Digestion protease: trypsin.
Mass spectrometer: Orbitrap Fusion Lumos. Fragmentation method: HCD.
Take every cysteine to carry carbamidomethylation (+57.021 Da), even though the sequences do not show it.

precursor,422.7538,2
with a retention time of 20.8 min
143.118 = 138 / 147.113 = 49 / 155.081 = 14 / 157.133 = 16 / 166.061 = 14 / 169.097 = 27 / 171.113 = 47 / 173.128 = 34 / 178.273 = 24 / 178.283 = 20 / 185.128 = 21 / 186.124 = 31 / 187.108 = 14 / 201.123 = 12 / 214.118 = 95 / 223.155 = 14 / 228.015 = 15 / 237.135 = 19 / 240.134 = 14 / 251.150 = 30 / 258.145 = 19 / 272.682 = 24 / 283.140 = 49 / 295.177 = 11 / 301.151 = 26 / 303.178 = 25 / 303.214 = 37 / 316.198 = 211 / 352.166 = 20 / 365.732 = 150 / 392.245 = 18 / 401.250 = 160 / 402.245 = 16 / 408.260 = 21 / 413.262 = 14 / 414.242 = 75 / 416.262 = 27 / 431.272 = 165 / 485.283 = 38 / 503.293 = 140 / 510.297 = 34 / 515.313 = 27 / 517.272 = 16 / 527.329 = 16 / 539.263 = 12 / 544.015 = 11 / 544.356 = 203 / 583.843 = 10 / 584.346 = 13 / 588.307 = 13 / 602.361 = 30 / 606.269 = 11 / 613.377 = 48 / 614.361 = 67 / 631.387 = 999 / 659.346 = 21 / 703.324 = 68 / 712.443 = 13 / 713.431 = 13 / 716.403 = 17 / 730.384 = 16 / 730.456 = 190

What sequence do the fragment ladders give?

The precursor appears at m/z 422.7538 with charge 2+; its neutral mass is 843.493 Da.

y series, reading in from the C-terminus, initial value water plus a proton (19.018):
y1 147.113: +128.095 = K
y2 303.214: +156.101 = R
y3 431.272: +128.058 = Q
y4 544.356: +113.084 = L/I
y5 631.387: +87.031 = S
y6 730.456: +99.069 = V
Difference between MH+ and the last y ion: 114.04 = perhaps N, or G + G

Reading the b ions from the N-terminus, with a proton (1.007) as the start:
b2 214.118: +213.111 = possibly G + R, or N + V (order not shown)
b3 301.151: +87.033 = S

Together the steps give [gap 114.04]VSLQRK, with each open stretch written as its mass. Mass does not tell L from I, so L stands for either.

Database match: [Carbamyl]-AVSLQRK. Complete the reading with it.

The gap of 114.04 is [Carbamyl]-A, calculated 114.043.
The peptide's calculated mass is 843.493 Da.

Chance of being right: 0.90
Peak identities:
* 147.113 = y1
* 169.097 = internal VS-H2O
* 173.128 = internal SL-CO
* 186.124 = a2
* 187.108 = internal VS
* 201.123 = internal SL
* 214.118 = b2
* 272.682 = y4++
* 283.140 = b3-H2O
* 301.151 = b3
* 303.214 = y2
* 316.198 = y5++
* 365.732 = y6++
* 413.262 = y3-H2O
* 431.272 = y3
* 485.283 = internal SLQR
* 527.329 = y4-NH3
* 544.356 = y4
* 613.377 = y5-H2O
* 614.361 = y5-NH3
* 631.387 = y5
* 712.443 = y6-H2O
* 713.431 = y6-NH3
* 730.456 = y6